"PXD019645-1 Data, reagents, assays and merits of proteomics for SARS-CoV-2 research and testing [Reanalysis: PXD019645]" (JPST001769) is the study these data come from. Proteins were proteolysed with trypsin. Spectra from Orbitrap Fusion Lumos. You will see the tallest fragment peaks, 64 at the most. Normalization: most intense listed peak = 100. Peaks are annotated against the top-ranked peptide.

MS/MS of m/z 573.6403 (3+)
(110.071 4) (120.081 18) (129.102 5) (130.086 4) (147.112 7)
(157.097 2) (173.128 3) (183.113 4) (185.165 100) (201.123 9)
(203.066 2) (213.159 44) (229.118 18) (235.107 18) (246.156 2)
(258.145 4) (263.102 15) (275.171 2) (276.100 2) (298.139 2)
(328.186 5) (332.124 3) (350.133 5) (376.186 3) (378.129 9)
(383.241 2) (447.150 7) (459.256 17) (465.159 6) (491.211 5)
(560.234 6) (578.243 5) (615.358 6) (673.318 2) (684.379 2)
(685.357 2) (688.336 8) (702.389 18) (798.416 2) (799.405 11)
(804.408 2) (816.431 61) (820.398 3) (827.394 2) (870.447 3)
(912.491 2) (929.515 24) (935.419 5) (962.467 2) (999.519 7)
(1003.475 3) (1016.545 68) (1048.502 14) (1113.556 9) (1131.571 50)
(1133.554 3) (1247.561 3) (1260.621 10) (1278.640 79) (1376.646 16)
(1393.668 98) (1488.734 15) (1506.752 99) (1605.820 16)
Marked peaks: 120.081: Imm-F; 129.102: y1-H2O; 130.086: y1-NH3; 147.112: y1; 173.128: internal SI-CO; 183.113: internal SI-H2O; 185.165: a2; 201.123: internal SI; 203.066: internal DS; 213.159: b2; 229.118: internal ID; 235.107: internal DF-CO; 258.145: y2-NH3; 263.102: internal DF; 275.171: y2; 328.186: internal VID; 332.124: internal FDS-H2O; 350.133: internal FDS; 376.186: internal IDF; 378.129: internal DFD; 459.256: y4; 465.159: internal DFDS; 491.211: internal IDFD; 615.358: y5; 684.379: y6-H2O; 685.357: b6-H2O; 688.336: y12-H2O++; 702.389: y6; 798.416: y7-H2O; 799.405: y7-NH3; 816.431: y7; 912.491: y8-NH3; 929.515: y8; 999.519: b9-H2O; 1016.545: y9; 1113.556: y10-H2O; 1131.571: y10; 1260.621: y11-H2O; 1278.640: y11; 1376.646: y12-NH3; 1393.668: y12; 1488.734: y13-H2O; 1506.752: y13; 1605.820: y14
Likeliest peptide: IVIDFDSINSRPSQK
Probability: 99%
Runners-up: nothing close
Intensity explained: 92%
Bond coverage: 13 of 14
Neutral mass: 1717.899 Da